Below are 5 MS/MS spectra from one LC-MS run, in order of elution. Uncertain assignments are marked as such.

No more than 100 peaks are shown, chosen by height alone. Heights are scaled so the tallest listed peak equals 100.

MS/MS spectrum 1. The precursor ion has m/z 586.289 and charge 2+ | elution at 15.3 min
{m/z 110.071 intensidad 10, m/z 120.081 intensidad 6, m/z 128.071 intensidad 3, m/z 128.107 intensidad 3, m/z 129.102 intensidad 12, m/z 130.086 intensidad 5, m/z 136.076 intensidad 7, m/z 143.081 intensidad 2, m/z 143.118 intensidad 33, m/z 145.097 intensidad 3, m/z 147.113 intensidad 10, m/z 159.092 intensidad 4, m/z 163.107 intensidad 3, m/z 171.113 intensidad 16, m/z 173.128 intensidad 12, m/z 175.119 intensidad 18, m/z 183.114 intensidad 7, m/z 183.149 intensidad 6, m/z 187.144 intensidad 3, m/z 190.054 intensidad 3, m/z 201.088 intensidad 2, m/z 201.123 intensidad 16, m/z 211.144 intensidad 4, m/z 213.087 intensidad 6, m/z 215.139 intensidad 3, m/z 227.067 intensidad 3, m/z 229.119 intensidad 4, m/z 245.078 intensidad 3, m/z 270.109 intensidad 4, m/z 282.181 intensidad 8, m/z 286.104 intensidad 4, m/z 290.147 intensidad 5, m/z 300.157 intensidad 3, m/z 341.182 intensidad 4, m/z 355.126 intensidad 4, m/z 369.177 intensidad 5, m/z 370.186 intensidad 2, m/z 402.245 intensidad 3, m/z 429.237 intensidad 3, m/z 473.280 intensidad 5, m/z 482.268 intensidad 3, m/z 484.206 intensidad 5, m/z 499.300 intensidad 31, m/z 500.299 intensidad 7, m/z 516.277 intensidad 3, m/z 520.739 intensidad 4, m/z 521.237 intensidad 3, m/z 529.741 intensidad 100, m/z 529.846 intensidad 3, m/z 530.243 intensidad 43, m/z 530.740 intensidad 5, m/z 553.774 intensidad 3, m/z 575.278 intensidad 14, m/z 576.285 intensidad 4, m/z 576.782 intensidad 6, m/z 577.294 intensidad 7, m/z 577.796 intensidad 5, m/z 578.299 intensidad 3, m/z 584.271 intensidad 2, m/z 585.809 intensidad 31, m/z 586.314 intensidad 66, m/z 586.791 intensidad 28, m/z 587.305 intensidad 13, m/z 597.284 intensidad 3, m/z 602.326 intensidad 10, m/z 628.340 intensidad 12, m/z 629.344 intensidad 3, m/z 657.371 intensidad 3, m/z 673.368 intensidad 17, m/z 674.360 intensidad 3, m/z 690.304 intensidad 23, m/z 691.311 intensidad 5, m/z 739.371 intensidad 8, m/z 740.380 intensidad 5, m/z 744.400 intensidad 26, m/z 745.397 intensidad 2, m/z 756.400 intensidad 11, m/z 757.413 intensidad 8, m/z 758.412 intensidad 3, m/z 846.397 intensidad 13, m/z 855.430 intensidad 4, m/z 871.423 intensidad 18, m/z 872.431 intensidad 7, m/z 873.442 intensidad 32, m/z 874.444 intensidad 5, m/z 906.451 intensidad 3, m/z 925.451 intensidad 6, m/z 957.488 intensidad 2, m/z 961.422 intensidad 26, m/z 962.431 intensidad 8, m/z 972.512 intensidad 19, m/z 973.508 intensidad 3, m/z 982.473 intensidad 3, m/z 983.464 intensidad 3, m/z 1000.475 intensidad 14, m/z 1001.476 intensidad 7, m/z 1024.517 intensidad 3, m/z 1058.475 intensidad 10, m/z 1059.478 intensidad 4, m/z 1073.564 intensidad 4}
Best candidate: GLEDQEPNIR with an M+1 precursor, 90%
Share of listed intensity explained: 21% | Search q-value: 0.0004 | Observed mass: 1170.563 Da (M+1 peak)
Peak identities: 143.118 a2; 171.113 b2; 175.119 y1; 300.157 b3; 370.186 y6-NH3^2; 402.245 y3; 482.268 y4-NH3; 499.300 y4; 500.299 y4 iso1; 576.782 p-H2O^2; 628.340 y5; 629.344 y5 iso1; 739.371 y6-NH3; 740.380 y6-NH3 iso1; 756.400 y6; 871.423 y7; 872.431 y7 iso1; 982.473 y8-H2O; 1000.475 y8; 1001.476 y8 iso1

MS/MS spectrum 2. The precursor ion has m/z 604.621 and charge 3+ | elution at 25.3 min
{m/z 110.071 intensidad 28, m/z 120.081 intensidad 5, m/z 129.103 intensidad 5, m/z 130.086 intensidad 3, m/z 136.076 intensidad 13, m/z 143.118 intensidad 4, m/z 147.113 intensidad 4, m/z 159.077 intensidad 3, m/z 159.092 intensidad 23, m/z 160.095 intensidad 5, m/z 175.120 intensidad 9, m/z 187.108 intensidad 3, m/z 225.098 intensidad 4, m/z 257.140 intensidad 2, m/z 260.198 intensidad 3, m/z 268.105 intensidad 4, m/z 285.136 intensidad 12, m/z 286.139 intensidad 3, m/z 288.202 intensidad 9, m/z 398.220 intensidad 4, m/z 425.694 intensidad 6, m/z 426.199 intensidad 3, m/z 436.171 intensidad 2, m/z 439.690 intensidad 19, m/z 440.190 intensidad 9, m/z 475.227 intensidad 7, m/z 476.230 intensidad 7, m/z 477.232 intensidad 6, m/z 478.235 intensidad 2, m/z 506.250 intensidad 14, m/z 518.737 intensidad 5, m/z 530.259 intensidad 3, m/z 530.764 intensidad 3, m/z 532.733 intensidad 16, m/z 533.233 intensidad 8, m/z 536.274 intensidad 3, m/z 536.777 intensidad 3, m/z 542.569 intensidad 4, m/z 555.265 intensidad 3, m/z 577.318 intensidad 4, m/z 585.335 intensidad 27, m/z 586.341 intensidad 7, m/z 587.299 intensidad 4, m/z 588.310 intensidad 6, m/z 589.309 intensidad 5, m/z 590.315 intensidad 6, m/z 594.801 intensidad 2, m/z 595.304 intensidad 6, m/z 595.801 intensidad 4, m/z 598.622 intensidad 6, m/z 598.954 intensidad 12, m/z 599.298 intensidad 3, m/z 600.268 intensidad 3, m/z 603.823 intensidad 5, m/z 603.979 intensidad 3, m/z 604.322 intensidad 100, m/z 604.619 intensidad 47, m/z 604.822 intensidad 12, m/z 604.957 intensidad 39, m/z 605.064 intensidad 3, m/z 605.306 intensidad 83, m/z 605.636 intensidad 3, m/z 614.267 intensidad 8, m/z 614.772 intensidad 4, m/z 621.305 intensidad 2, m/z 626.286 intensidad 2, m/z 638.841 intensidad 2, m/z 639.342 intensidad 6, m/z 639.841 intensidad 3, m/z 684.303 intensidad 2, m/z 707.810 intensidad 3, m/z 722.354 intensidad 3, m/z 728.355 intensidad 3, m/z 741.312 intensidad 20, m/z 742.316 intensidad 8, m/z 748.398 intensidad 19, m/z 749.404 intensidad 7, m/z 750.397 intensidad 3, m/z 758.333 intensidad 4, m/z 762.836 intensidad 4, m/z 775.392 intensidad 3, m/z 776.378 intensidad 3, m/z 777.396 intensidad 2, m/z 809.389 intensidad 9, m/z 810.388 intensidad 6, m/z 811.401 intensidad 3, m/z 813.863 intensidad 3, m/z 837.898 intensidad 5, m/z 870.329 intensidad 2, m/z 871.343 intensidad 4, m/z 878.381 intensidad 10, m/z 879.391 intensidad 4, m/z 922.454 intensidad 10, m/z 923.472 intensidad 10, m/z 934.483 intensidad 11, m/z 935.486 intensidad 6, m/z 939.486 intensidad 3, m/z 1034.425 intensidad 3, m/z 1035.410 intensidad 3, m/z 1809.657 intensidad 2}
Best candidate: [+57.0215]-HSSSVADHWYPAELR, 25%; H[+57.0215]SSSVADHWYPAELR, 15%
The doubt is over which residue is modified.
Observed mass: 1810.841 Da
Peak identities (first sequence): 110.071 H immonium; 136.076 Y immonium; 159.092 W immonium; 160.095 W immonium iso1; 175.120 y1; 187.108 int(SV); 286.139 int(VAD); 288.202 y2; 439.690 b8^2; 440.190 b8^2 iso1; 532.733 b9^2; 533.233 b9^2 iso1; 536.274 y8^2; 536.777 y8^2 iso1; 555.265 b5; 585.335 y5; 586.341 y5 iso1; 598.622 p-H2O^3; 598.954 p-NH3^3; 604.619 p^3; 604.957 p^3 iso1; 614.267 b10^2; 614.772 b10^2 iso1; 626.286 b6; 722.354 y12^2; 741.312 b7; 742.316 b7 iso1; 748.398 y6; 749.404 y6 iso1; 762.836 b13^2; 809.389 y14^2; 878.381 b8; 879.391 b8 iso1; 934.483 y7; 935.486 y7 iso1

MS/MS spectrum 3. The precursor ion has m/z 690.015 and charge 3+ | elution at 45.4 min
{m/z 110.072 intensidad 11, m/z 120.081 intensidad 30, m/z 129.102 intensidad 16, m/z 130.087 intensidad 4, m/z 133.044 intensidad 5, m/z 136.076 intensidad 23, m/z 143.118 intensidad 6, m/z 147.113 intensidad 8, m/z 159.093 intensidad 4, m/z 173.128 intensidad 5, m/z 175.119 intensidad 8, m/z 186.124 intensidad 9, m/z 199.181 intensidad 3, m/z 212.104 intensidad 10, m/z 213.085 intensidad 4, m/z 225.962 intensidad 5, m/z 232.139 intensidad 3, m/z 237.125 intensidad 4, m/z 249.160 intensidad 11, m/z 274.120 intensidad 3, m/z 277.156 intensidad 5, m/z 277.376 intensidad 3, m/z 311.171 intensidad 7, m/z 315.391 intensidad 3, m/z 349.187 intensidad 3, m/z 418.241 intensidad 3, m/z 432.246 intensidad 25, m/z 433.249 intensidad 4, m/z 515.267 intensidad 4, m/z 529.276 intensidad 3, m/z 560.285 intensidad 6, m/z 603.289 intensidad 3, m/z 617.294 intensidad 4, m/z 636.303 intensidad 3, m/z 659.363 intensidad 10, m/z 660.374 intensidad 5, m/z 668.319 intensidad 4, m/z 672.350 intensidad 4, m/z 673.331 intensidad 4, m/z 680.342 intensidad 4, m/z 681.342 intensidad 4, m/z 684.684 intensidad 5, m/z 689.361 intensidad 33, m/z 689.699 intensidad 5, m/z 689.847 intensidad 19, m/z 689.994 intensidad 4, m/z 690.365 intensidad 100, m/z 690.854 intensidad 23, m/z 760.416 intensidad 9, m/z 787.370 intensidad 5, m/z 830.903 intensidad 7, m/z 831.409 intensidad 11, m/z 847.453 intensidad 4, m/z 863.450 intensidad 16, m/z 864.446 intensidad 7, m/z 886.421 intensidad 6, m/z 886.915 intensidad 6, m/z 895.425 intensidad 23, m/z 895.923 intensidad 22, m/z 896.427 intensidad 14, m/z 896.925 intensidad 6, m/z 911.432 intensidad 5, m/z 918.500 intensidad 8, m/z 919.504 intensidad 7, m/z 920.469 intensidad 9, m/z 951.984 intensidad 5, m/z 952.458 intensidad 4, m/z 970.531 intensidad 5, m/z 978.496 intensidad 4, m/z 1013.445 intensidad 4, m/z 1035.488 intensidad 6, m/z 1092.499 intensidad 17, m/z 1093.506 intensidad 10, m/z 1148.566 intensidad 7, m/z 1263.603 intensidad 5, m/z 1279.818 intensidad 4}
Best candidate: [+57.0215]-KYPNVFGIGDC[+57.0215]TNLPTSK, 75%; K[+57.0215]YPNVFGIGDC[+57.0215]TNLPTSK, 10%
The doubt is over which residue is modified.
Observed mass: 2067.023 Da
Peak identities (first sequence): 120.081 F immonium; 129.102 y1-H2O; 130.087 y1-NH3; 133.044 C(cam) immonium; 136.076 Y immonium; 147.113 y1; 159.093 y3-H2O^2; 186.124 b1; 212.104 int(PN); 311.171 int(PNV); 349.187 b2; 418.241 a3; 432.246 y4; 433.249 y4 iso1; 560.285 b4; 603.289 y11^2; 659.363 b5; 760.416 y7; 863.450 b7; 864.446 b7 iso1; 920.469 y8; 952.458 b17-H2O^2; 1035.488 y9; 1092.499 y10; 1093.506 y10 iso1; 1148.566 b10

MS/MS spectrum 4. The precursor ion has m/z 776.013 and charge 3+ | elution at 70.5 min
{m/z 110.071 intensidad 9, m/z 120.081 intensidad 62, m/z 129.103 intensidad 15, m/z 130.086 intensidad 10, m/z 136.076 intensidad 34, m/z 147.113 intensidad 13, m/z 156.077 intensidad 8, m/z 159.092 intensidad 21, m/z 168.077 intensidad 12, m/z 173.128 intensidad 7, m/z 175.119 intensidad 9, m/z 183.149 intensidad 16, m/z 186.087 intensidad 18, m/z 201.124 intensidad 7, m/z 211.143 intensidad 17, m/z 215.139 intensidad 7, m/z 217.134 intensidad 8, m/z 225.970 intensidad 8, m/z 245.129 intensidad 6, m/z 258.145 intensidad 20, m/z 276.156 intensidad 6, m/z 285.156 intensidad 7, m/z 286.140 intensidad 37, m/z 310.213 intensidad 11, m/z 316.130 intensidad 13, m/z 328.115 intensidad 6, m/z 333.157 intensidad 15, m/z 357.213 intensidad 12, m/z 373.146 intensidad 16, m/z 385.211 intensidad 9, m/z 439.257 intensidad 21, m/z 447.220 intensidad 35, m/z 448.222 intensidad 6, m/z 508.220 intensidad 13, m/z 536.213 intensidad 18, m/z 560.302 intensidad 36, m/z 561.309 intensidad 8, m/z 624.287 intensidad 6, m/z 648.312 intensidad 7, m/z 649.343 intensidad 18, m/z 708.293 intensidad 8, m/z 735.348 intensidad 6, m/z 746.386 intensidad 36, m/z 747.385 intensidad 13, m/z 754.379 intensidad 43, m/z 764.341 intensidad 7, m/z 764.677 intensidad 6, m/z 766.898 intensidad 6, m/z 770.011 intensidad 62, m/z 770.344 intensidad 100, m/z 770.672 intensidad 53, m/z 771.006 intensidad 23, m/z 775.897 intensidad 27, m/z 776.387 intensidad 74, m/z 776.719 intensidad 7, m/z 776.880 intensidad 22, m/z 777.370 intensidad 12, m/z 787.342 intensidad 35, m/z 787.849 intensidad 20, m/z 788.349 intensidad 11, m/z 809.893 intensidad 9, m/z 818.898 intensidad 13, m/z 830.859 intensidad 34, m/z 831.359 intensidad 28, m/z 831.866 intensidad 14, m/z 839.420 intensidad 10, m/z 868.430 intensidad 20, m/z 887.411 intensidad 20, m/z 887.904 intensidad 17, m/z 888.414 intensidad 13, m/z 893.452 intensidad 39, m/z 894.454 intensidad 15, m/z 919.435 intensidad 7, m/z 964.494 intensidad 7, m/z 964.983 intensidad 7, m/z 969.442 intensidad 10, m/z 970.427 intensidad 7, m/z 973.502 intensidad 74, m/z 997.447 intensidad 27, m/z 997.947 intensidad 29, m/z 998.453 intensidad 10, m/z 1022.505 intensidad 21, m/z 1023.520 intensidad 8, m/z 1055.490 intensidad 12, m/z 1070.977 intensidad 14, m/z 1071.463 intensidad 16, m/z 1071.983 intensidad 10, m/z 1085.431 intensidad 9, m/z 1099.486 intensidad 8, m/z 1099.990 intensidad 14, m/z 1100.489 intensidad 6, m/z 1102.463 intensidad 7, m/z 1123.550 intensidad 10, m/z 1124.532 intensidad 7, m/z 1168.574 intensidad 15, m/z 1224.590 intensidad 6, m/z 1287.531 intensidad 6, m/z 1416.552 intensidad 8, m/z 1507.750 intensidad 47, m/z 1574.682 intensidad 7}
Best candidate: QGFGYLSPDDTTEFWLGNEK + a sodium ion in place of a proton (+21.982 Da) (site open), 90%
Observed mass: 2325.017 Da
Peak identities: 120.081 F immonium; 129.103 y1-H2O; 130.086 y1-NH3; 136.076 Y immonium; 147.113 y1; 159.092 W immonium; 168.077 b2-H2O; 173.128 int(LS-CO); 186.087 b2; 201.124 int(LS); 258.145 y2-H2O; 276.156 y2; 285.156 int(LGN); 316.130 b3-NH3; 333.157 b3; 373.146 b4-NH3; 447.220 y4; 448.222 y4 iso1; 536.213 b5-NH3; 560.302 y5; 561.309 y5 iso1; 648.312 b6-H2O; 735.348 b7-H2O; 746.386 y6; 747.385 y6 iso1; 770.011 p-H2O^3; 770.344 p-NH3^3; 770.672 p-NH3^3 iso1; 771.006 p-NH3^3 iso2; 787.342 y13^2; 787.849 y13^2 iso1; 788.349 y13^2 iso2; 830.859 y14^2; 831.359 y14^2 iso1; 831.866 y14^2 iso2; 887.411 y15^2; 893.452 y7; 894.454 y7 iso1; 997.447 y17^2; 997.947 y17^2 iso1; 998.453 y17^2 iso2; 1022.505 y8; 1070.977 y18^2; 1085.431 b10-NH3; 1099.486 y19^2; 1099.990 y19^2 iso1; 1100.489 y19^2 iso2; 1102.463 b10; 1123.550 y9; 1224.590 y10; 1287.531 b12-NH3; 1416.552 b13-NH3

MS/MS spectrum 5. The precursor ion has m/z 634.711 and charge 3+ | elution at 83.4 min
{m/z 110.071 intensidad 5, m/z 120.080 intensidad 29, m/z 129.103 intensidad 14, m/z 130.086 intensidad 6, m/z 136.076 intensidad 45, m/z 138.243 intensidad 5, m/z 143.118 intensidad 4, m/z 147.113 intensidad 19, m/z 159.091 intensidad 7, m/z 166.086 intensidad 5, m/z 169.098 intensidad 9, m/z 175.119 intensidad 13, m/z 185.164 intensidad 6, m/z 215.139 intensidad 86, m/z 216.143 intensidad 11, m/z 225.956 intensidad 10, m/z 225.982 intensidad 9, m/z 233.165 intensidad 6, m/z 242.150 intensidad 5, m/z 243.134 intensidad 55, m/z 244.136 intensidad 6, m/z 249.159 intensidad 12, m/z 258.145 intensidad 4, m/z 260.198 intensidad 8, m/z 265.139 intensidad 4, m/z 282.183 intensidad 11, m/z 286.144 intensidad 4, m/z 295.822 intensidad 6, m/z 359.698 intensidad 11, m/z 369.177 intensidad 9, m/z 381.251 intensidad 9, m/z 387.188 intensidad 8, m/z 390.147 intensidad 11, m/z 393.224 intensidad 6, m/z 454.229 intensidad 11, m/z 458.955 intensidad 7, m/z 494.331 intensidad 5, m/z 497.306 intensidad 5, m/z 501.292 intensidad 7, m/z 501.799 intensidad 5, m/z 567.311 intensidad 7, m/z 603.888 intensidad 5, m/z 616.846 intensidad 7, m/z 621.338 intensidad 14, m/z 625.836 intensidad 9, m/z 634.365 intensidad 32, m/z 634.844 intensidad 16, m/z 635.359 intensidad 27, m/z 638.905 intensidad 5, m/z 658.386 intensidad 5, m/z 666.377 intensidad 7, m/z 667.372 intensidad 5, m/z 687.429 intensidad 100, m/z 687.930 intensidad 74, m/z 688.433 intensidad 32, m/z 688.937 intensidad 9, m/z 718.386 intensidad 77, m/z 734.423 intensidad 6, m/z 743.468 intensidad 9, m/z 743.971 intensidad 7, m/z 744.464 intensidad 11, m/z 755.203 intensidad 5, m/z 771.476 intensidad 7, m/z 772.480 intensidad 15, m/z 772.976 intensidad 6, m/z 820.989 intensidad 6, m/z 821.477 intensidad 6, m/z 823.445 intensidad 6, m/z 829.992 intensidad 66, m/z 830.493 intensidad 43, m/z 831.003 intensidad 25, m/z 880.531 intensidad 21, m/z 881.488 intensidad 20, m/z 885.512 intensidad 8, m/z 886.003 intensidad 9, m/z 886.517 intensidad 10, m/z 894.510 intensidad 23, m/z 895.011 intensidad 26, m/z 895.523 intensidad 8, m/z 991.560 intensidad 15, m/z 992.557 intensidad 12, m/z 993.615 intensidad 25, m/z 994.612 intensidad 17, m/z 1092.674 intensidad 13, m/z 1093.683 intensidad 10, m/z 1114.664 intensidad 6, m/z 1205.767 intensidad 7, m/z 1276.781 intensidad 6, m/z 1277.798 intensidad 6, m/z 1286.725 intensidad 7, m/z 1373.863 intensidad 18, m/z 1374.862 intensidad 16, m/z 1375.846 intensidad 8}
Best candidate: IEN[+0.9840]GLPALVLHEIQLLK with an M+1 precursor, 90%
Share of listed intensity explained: 57% | Observed mass: 1901.111 Da (M+1 peak)
Peak identities: 110.071 H immonium; 129.103 y1-H2O; 130.086 y1-NH3; 147.113 y1; 169.098 int(PA); 215.139 a2; 216.143 a2 iso1; 242.150 int(IQ); 243.134 b2; 244.136 b2 iso1; 260.198 y2; 282.183 int(LPA); 381.251 int(PALV); 494.331 int(PALVL); 497.306 y8^2; 638.905 y11^2; 687.429 y12^2; 687.930 y12^2 iso1; 688.433 y12^2 iso2; 688.937 y12^2 iso3; 743.468 y6; 772.480 y14^2; 772.976 y14^2 iso1; 820.989 y15-H2O^2; 821.477 b15^2; 829.992 y15^2; 830.493 y15^2 iso1; 880.531 y7; 885.512 y16-H2O^2; 886.003 y16-NH3^2; 894.510 y16^2; 895.011 y16^2 iso1; 993.615 y8; 994.612 y8 iso1; 1092.674 y9; 1093.683 y9 iso1; 1205.767 y10; 1276.781 y11; 1373.863 y12; 1374.862 y12 iso1

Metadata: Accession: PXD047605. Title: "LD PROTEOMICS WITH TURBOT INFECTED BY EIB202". The sample was obtained from Scophthalmus maximus. Experimental condition: material: liver lipid droplets; time: 48 hours post-injection; treatment: PBS injection (control). Peptides were produced with trypsin as the protease. Instrument used: Q Exactive HF. Fragmentation used: HCD.